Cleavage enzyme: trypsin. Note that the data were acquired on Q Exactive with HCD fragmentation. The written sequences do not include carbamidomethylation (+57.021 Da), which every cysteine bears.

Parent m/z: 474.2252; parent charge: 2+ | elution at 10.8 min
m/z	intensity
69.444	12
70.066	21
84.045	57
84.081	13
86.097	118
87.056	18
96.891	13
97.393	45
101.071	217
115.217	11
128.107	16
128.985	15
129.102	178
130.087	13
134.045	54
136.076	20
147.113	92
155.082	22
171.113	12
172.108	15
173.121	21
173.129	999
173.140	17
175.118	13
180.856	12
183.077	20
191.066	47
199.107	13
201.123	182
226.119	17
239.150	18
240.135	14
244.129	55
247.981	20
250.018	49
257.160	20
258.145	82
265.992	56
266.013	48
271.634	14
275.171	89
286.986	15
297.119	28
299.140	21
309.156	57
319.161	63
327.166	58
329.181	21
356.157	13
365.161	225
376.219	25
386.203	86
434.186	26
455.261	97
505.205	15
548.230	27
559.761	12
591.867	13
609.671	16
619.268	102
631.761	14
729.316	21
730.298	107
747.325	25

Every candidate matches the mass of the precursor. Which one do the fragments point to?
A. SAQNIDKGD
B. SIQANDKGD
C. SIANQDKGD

Choice B (SIQANDKGD). Matched b and y ions: 4 for A, 9 for B and 7 for C.

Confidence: 0.99
What each peak is:
84.045  Q-NH3 immonium
84.081  K-NH3 immonium
86.097  L/I immonium
87.056  N immonium
101.071  Q immonium
134.045  y1
173.129  a2
191.066  y2
201.123  b2
244.129  internal-DK
319.161  y3
329.181  b3
365.161  y7-H2O++
434.186  y4
548.230  y5
619.268  y6
729.316  y7-H2O
730.298  y7-NH3
747.325  y7